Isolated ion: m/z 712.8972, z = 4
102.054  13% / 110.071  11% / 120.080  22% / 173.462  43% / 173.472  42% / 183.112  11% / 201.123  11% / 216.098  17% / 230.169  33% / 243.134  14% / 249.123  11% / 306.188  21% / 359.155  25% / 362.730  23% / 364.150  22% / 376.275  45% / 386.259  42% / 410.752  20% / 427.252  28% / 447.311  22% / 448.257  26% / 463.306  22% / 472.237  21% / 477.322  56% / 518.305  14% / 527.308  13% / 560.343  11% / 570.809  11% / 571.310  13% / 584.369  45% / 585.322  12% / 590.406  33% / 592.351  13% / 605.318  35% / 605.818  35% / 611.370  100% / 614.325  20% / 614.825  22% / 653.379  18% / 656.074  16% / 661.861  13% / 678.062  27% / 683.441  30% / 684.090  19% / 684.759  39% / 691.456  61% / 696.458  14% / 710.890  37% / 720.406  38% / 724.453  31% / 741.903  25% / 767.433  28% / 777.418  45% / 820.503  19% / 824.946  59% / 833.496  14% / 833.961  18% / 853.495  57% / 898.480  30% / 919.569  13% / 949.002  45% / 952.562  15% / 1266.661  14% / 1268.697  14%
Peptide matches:
#1 [+229.1629]-GVPQIEVTFDIDADSIVHVHAK[+229.1629] (very strong)
Formula: C123[13C]8H208N30[15N]2O38
Error: +2.1 ppm
Cleavages seen: 17 of 21
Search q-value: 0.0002
Source protein: Iron-sulfur cluster biogenesis chaperone, mitochondrial (CTHT_0033740, G0S5V3)
Position in protein: 502-523
Neutral mass: 2847.560 Da
Peak identities:
102.054  13% <imm(E)> / 110.071  11% <imm(H)> / 120.080  22% <imm(F)> / 173.462  43% <?> / 173.472  42% <?> / 183.112  11% <internal-VT-H2O> / 201.123  11% <internal-VT> / 216.098  17% <?> / 230.169  33% <intact tag> / 243.134  14% <internal-IE> / 249.123  11% <internal-TF> / 306.188  21% <?> / 359.155  25% <?> / 362.730  23% <?> / 364.150  22% <internal-TFD> / 376.275  45% <y1> / 386.259  42% <b2> / 410.752  20% <y5 2+> / 427.252  28% <?> / 447.311  22% <y2> / 448.257  26% <?> / 463.306  22% <?> / 472.237  21% <?> / 477.322  56% <?> / 518.305  14% <?> / 527.308  13% <?> / 560.343  11% <y8 2+> / 570.809  11% <?> / 571.310  13% <?> / 584.369  45% <y3> / 585.322  12% <?> / 590.406  33% <?> / 592.351  13% <?> / 605.318  35% <?> / 605.818  35% <?> / 611.370  100% <b4> / 614.325  20% <?> / 614.825  22% <?> / 653.379  18% <y10 2+> / 656.074  16% <?> / 661.861  13% <?> / 678.062  27% <?> / 683.441  30% <y4> / 684.090  19% <?> / 684.759  39% <?> / 691.456  61% <?> / 696.458  14% <a5> / 710.890  37% <y11 2+> / 720.406  38% <?> / 724.453  31% <b5> / 741.903  25% <?> / 767.433  28% <y12 2+> / 777.418  45% <?> / 820.503  19% <y5> / 824.946  59% <y13 2+> / 833.496  14% <?> / 833.961  18% <?> / 853.495  57% <b6> / 898.480  30% <y14 2+> / 919.569  13% <y6> / 949.002  45% <y15 2+> / 952.562  15% <b7> / 1266.661  14% <?> / 1268.697  14% <?>

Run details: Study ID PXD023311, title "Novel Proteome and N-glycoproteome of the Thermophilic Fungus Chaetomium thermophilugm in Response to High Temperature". The sample was obtained from Thermochaetoides thermophila. Sample conditions: strain: CGMCC 3.17990; material: mycelium; medium: CCM medium; time: 3 days growth; temperature: 30, 50 and 55 °C mixed in one TMT set; fraction: 3. The peptides result from digestion with trypsin. The spectra come from Q Exactive Plus, and fragmentation was by HCD.